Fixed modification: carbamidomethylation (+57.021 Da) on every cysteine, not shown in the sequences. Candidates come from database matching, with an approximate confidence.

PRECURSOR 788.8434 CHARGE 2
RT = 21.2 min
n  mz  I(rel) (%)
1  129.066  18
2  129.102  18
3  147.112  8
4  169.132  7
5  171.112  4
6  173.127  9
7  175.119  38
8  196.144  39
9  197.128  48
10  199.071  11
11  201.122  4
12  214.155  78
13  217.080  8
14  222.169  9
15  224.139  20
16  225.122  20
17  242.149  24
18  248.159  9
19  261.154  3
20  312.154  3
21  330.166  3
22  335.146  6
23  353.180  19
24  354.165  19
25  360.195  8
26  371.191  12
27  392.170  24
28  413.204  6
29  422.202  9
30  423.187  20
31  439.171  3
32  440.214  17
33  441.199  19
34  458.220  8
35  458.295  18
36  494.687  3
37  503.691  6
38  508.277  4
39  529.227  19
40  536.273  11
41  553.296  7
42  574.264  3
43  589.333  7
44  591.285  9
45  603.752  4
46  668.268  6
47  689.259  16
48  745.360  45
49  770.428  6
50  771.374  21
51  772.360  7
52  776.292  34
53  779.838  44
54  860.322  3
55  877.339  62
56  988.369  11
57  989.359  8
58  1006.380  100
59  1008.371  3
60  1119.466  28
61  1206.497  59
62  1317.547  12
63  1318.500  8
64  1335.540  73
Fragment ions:
175.119,y1+
335.146,y2+
392.170,y3+
529.227,y4+
689.259,y5+
776.292,y6+
877.339,y7+
439.171,y7++
1006.380,y8+
503.691,y8++
1119.466,y9+
1206.497,y10+
603.752,y10++
1335.540,y11+
668.268,y11++
242.149,b2+
371.191,b3+
458.220,b4+
988.369,y8-H2O+
989.359,y8-NH3+
494.687,y8-H2O++
1318.500,y11-NH3+
224.139,b2-H2O+
225.122,b2-NH3+
353.180,b3-H2O+
354.165,b3-NH3+
440.214,b4-H2O+
441.199,b4-NH3+
553.296,b5-H2O+
214.155,a2+
779.838,parent-H2O++
173.127,internal SI-CO
199.071,internal ES-H2O
201.122,internal SI
217.080,internal ES
312.154,internal IES-H2O
330.166,internal IES
Rank 1: QIESIETSCHGCR, 99%
Mods: only the fixed ones | Molecular formula: C61H101N21O24S2 | Calculated mass: 1575.6770 Da | Error: -3.0 ppm | Share of listed intensity explained: 70% | Bond coverage: 11 of 12 | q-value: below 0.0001 | Protein match: E3 ubiquitin-protein ligase RNF114 (Rnf114, Q9ET26) | Measured neutral mass: 1575.672 Da

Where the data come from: Organism: Mus musculus. Cleavage enzyme: trypsin. Spectra were acquired by HCD fragmentation; the instrument was Q Exactive HF.